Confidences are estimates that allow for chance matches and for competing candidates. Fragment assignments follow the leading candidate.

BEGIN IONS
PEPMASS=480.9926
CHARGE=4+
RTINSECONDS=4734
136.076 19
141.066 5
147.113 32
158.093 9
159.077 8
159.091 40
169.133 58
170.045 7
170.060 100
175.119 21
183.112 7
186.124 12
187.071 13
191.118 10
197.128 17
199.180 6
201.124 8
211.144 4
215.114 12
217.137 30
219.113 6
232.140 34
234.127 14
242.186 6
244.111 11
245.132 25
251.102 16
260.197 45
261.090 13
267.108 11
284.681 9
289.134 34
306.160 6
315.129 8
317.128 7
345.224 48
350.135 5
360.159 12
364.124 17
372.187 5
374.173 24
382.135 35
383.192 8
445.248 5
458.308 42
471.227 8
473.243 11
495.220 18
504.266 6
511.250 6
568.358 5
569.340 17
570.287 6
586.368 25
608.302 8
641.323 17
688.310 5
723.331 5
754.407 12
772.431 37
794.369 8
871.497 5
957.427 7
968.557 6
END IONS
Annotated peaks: 136.08 [immonium Y]; 147.11 [y1]; 159.09 [immonium W]; 242.19 [y2-H2O]; 260.20 [y2]; 306.16 [a2]; 504.27 [y4]; 641.32 [y5]; 688.31 [b6-NH3]; 754.41 [y6]
Putative peptide: WFAGKDYADLLHEDLK (confidence 90%)
Modifications: none; Elemental formula: C90H129N21O26; Calculated monoisotopic mass: 1919.9418 Da; Precursor error: -0.2 ppm; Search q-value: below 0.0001; Protein match: Small ribosomal subunit protein uS3 (rpsC, A0A0B6AS60); Position in protein: 22-37; Taxon: Priestia megaterium; Neutral mass: 1919.941 Da; Order not fixed by the main ion series: W1-L10, E13-D14
Apparently also in the isolation window: IMEVPVGEQLIGR, 3+, precursor 480.93. Ions: 175.12 [y1]; 232.14 [y2]; 245.13 [b2]; 345.22 [y3]; 374.17 [b3]; 458.31 [y4]; 473.24 [b4]; 586.37 [y5]; 772.43 [y7]; 871.50 [y8]; 968.56 [y9]

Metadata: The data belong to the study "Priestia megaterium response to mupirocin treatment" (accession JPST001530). Source organism: Priestia megaterium NBRC 15308 = ATCC 14581. The sample: strain: NBRC 15308 (ATCC 14581). Proteolysis was carried out with trypsin. The experiment used Q Exactive as its mass spectrometer.